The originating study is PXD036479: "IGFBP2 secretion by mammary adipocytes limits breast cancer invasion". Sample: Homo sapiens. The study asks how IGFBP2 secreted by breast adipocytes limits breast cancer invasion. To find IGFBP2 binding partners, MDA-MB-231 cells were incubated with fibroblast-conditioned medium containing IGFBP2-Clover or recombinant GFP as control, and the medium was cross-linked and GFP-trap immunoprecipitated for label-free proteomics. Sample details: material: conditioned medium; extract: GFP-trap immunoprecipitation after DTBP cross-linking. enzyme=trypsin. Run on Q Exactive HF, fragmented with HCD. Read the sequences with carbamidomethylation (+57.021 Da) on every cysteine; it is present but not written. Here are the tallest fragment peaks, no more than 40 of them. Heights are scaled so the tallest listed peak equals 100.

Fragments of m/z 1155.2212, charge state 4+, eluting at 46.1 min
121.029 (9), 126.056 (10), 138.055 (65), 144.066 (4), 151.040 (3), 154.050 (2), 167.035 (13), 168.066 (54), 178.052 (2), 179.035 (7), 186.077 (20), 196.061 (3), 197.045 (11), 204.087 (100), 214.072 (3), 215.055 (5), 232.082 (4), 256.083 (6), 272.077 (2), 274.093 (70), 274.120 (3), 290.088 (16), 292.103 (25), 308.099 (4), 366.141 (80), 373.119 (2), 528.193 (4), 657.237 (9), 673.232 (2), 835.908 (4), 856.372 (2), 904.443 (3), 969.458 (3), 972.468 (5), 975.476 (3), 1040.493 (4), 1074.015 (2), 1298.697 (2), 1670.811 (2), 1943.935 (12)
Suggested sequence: LCPDCPLLAPLN[+2876.9950]DSR
Certainty: 0.90
Modified residues: an N-glycan of composition HexNAc5Hex6NeuAc2NeuGc1 on N12; Chemical formula: C182H297N29O104S2; Theoretical neutral mass: 4616.8285 Da; Mass error: +5.9 ppm; Matched intensity: 84%; Protein match: Alpha-2-HS-glycoprotein (AHSG, P12763); Protein positions: 145-159
Explained peaks: 138.055 is HexNAc fragment oxonium, 144.066 is HexNAc fragment oxonium, 168.066 is HexNAc-2H2O oxonium, 186.077 is HexNAc-H2O oxonium, 204.087 is HexNAc oxonium, 274.093 is NeuAc-H2O oxonium, 274.120 is b2, 290.088 is NeuGc-H2O oxonium, 292.103 is NeuAc oxonium, 308.099 is NeuGc oxonium, 366.141 is HexHexNAc oxonium, 373.119 is int CPD, 528.193 is Hex2HexNAc oxonium, 657.237 is HexHexNAcNeuAc oxonium, 856.372 is b7, 969.458 is b8, 972.468 is Y1++, 1040.493 is b9, 1074.015 is Y2++, 1943.935 is Y1